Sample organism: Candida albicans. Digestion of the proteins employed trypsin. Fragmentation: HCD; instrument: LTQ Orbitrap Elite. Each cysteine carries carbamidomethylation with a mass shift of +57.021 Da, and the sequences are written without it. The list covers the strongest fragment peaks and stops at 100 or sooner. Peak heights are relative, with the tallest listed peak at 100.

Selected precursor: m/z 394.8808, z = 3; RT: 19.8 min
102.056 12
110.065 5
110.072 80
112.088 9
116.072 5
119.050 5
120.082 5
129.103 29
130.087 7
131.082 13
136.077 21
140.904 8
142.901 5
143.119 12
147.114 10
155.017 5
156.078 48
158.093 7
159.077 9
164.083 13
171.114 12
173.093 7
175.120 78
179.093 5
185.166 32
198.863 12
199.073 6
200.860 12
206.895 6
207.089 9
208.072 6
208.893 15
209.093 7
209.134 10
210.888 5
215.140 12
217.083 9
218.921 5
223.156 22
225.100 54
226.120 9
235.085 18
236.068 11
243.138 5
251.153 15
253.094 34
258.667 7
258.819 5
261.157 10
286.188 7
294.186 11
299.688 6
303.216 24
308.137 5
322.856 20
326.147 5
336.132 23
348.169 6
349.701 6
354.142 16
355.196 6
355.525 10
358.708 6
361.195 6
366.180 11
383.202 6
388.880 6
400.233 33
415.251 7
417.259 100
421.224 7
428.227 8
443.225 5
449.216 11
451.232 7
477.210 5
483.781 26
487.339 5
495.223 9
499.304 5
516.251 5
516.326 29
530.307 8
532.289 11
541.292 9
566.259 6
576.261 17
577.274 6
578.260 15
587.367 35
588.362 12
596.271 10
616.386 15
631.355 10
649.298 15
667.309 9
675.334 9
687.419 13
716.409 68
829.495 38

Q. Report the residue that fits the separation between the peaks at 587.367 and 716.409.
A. They sit 129.042 apart, and that matches glutamate (E) (residue mass 129.043).

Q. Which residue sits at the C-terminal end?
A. Arginine (R).

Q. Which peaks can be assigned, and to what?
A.
mz,ion
102.056,E immonium
110.072,H immonium
112.088,R-NH3 immonium
143.119,internal AV-CO
158.093,y1-NH3
171.114,internal AV
175.120,y1
199.073,b2-H2O
209.134,y3 2+
217.083,b2
223.156,internal HI-CO
225.100,internal N[Deamidated]H-CO
251.153,internal HI
253.094,internal N[Deamidated]H
258.667,y4 2+
286.188,y2-NH3
294.186,y5 2+
303.216,y2
322.856,y8 3+
326.147,a3
336.132,b3-H2O
349.701,y6-H2O 2+
354.142,b3
358.708,y6 2+
366.180,internal N[Deamidated]HI
388.880,precursor-H2O 3+
400.233,y3-NH3
415.251,y7 2+
417.259,y3
449.216,b4-H2O
451.232,internal HIEA
483.781,y8 2+
495.223,internal N[Deamidated]HIE
499.304,y4-NH3
516.326,y4
532.289,y9-H2O 2+
541.292,y9 2+
578.260,b5-H2O
587.367,y5
596.271,b5
649.298,b6-H2O
667.309,b6
716.409,y6
829.495,y7

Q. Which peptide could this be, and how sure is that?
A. TN[Deamidated]HIEAVNKR (prob. 99%)